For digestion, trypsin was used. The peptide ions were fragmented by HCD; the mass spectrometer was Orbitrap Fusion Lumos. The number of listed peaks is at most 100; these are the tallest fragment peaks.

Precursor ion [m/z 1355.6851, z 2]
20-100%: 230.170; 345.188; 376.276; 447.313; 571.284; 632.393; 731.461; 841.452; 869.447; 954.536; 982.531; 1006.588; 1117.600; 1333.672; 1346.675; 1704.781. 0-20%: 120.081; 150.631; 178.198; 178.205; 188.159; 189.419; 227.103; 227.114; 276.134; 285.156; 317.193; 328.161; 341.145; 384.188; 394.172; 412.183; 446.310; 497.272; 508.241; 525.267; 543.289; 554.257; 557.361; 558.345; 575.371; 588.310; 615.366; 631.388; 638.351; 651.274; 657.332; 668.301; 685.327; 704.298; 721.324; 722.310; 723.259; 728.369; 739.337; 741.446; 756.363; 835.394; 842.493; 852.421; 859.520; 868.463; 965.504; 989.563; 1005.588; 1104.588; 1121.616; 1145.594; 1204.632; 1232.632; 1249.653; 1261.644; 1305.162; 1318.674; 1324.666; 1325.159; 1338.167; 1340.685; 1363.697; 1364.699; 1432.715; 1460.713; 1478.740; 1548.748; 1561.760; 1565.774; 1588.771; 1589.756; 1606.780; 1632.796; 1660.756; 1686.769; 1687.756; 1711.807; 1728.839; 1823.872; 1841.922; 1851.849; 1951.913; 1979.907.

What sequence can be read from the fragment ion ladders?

For the precursor at m/z 1355.6851 in charge state 2+, the neutral mass is 2709.356 Da.

From the C-terminus, the y series, with water plus one proton (19.018) as its origin:
y1 376.276: +357.258 = K(+229.16)
y2 447.313: +71.037 = A
y3 575.371: +128.058 = Q
y4 632.393: +57.022 = G
y5 731.461: +99.068 = V
y6 859.520: +128.059 = Q
y7 1006.588: +147.068 = F
y8 1121.616: +115.028 = D
y10 1364.699: +243.083 = a gap that could be D + Q, or E + N, or G + W
y11 1478.740: +114.041 = N
y12 1565.774: +87.034 = S
y13 1728.839: +163.065 = Y
y14 1841.922: +113.083 = L/I
Beyond the last y ion, up to the whole peptide (MH+): 868.44 = an unassigned stretch

Reading from the N-terminal end, the b series starts at a proton (1.007):
b(n) 345.188: +344.181 = an unassigned stretch
b(n) 571.284: +226.096 = a gap that could be E + P
b(n) 685.327: +114.043 = N
b(n) 756.363: +71.036 = A
b(n) 869.447: +113.084 = L/I
b(n) 982.531: +113.084 = L/I
b(n) 1145.594: +163.063 = Y
b(n) 1232.632: +87.038 = S
b(n) 1346.675: +114.043 = N
b(n) 1460.713: +114.038 = N
b(n) 1589.756: +129.043 = E
b(n) 1704.781: +115.025 = D
b(n) 1851.849: +147.068 = F
b(n) 1979.907: +128.058 = Q

Combined: [gap 344.181][gap 226.096]NALLYSNNEDFQVGQAK[+229.1629]. These steps give only the mass of each gap. Read L as L or I.

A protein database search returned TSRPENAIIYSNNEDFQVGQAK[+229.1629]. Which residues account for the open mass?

344.181 = TSR (calculated 344.181)
226.096 = PE (calculated 226.095)
Total: 2709.356 Da calculated, 2709.356 Da from the precursor.

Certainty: 0.99
Peak identities:
120.081 imm(F)
227.103 internal PE
230.170 whole tag
276.134 internal FQ
285.156 internal QVG
317.193 a3
328.161 b3-NH3
341.145 internal PEN
345.188 b3
376.276 y1
412.183 internal PENA
447.313 y2
525.267 internal PENAI
543.289 a5
554.257 b5-NH3
557.361 y3-H2O
558.345 y3-NH3
571.284 b5
575.371 y3
615.366 y4-NH3
632.393 y4
638.351 internal PENAII
657.332 a6
668.301 b6-NH3
685.327 b6
728.369 a7
731.461 y5
739.337 b7-NH3
756.363 b7
841.452 a8
842.493 y6-NH3
852.421 b8-NH3
859.520 y6
869.447 b8
954.536 a9
965.504 b9-NH3
982.531 b9
989.563 y7-NH3
1006.588 y7
1104.588 y8-NH3
1117.600 a10
1121.616 y8
1145.594 b10
1204.632 a11
1232.632 b11
1261.644 y20 2+
1305.162 y21 2+
1318.674 a12
1346.675 b12
1364.699 y10
1432.715 a13
1460.713 b13
1478.740 y11
1548.748 y12-NH3
1561.760 a14
1565.774 y12
1589.756 b14
1686.769 b15-H2O
1687.756 b15-NH3
1704.781 b15
1711.807 y13-NH3
1728.839 y13
1841.922 y14
1851.849 b16
1951.913 a17
1979.907 b17